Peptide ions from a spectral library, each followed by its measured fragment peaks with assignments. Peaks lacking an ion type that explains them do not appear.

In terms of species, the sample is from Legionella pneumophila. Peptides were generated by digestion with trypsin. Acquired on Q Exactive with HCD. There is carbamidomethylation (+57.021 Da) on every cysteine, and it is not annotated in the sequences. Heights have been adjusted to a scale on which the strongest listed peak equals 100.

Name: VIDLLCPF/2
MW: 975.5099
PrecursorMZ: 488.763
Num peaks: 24
120.081 8 imm(F)
133.043 19 imm(C(cam))
166.086 4 y1
185.165 28 a2
199.181 2 int(LL-CO)
201.124 4 int(ID-CO)
213.160 12 b2
227.175 4 int(LL)
229.118 16 int(ID)
230.096 2 int(CP-CO)
258.091 2 int(CP)
263.139 100 y2
274.122 6 int(LC)
328.187 26 b3
342.202 24 int(IDL)
387.207 2 int(LLC)
405.159 5 y3-H2O
413.276 9 a4
423.170 12 y3
441.271 22 b4
455.287 4 int(IDLL)
502.233 4 int(DLLC)
526.360 2 a5
554.355 7 b5
ID confidence: firm, 99%

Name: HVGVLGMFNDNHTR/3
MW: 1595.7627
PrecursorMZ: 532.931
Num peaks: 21
104.053 22 imm(M)
110.072 100 imm(H)
120.081 100 imm(F)
129.102 24 int(VG-CO)
157.097 7 int(VG)
175.119 18 y1
209.140 51 a2
237.135 35 b2
256.166 9 int(VGV)
270.181 12 int(GVL)
276.166 14 y2
393.224 15 b4
413.225 10 y3
527.269 17 y4
563.330 32 b6
642.295 15 y5
694.371 21 b7
756.338 28 y6
886.383 9 y7-NH3
903.407 22 y7
1091.468 13 y9
ID confidence: firm, 99%

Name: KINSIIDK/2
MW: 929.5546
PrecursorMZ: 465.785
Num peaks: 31
101.108 4 a1
129.102 100 y1-H2O
130.086 21 y1-NH3
147.113 37 y1
173.129 7 int(SI-CO)
201.123 5 int(SI)
202.082 3 int(NS)
214.191 3 a2
224.176 3 b2-H2O
225.160 4 b2-NH3
228.134 3 int(IN)
242.186 4 b2
244.129 5 y2-H2O
262.140 30 y2
297.156 7 int(INS-H2O)
315.166 17 int(INS)
339.203 3 b3-NH3
375.224 17 y3
426.235 3 b4-NH3
428.250 7 int(INSI)
457.272 17 precursor-NH3 2+
528.351 4 a5
538.335 4 b5-H2O
539.319 3 b5-NH3
556.345 7 b5
575.340 9 y5
669.429 5 b6
672.356 4 y6-NH3
689.383 47 y6
784.457 9 b7
802.468 37 y7
ID confidence: firm, 99%